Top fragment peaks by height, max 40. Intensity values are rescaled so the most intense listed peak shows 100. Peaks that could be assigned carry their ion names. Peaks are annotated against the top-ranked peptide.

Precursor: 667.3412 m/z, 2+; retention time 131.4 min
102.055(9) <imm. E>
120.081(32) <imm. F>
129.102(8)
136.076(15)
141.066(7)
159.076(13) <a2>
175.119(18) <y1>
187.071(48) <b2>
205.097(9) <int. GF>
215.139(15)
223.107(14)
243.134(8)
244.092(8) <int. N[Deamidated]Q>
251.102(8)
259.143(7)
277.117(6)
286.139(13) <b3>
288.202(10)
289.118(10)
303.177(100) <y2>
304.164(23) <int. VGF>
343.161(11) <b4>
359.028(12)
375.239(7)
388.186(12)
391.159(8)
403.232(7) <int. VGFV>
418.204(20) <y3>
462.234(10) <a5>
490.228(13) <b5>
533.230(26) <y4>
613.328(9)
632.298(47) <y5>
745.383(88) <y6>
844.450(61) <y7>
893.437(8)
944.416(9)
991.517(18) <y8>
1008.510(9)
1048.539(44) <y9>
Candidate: GEVGFVLVDN[Deamidated]QR 0.90; or GEVGFVLVDNQ[Deamidated]R 0.05
PTMs: deamidation on N10
Monoisotopic mass: 1332.6674 Da
Mass error: +0.4 ppm
Order not shown by the fragments: G1-E2

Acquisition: Taxonomy: Homo sapiens. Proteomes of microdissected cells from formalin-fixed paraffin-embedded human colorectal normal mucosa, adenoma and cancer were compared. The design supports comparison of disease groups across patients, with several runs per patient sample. The sample: material: colorectal tissue, microdissected cells (FFPE); clinical group: normal mucosa. Proteolysis was carried out with trypsin. Acquired with HCD fragmentation.